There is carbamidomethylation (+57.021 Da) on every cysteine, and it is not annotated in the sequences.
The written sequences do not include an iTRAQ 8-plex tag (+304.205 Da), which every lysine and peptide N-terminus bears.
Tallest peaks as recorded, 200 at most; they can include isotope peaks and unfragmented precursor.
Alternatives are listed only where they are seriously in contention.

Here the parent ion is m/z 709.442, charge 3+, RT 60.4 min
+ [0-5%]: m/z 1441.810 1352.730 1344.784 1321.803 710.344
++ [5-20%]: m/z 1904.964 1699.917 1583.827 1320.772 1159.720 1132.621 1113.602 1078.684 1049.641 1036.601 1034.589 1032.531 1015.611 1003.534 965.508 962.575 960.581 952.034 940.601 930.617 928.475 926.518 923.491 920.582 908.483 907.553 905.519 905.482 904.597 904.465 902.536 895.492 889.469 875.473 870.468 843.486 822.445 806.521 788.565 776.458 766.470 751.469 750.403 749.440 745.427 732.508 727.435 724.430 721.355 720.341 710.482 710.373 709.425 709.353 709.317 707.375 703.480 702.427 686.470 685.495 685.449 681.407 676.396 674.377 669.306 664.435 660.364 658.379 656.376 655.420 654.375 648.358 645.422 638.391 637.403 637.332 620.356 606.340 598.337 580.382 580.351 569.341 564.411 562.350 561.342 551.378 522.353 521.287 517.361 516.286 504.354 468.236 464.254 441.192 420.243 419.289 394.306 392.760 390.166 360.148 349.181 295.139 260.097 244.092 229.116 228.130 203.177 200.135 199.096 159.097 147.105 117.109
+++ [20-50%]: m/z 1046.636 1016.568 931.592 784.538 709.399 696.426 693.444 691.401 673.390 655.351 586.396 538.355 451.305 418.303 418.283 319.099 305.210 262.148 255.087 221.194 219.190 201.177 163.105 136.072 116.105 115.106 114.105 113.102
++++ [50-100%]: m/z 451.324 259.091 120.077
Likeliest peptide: IPAVVFFQNLLEK, probability 0.99
Monoisotopic mass: 2125.2761 Da
Intensity explained: 20%
Bond coverage: 11 of 12
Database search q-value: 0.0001
Taxon: Arachis hypogaea
Order not shown by the fragments: P2-A3
Assigned peaks:
451.324 y1
418.303 b1
784.538 b5
931.592 b6
114.105 tag reporter
586.396 b3
113.102 tag reporter
693.444 y3
115.106 tag reporter
116.105 tag reporter
562.350 y2-H2O
117.109 tag reporter
685.449 b4
580.351 y2
1320.772 b9
806.521 y4
920.582 y5
1078.684 b7

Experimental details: Taxon: Arachis hypogaea. Sample details: run type: fraction series; material: shell; extract: high-pH reversed-phase peptide fraction; itraq channels: mixed treatment conditions. For digestion, trypsin was used. The data come from TripleTOF 5600.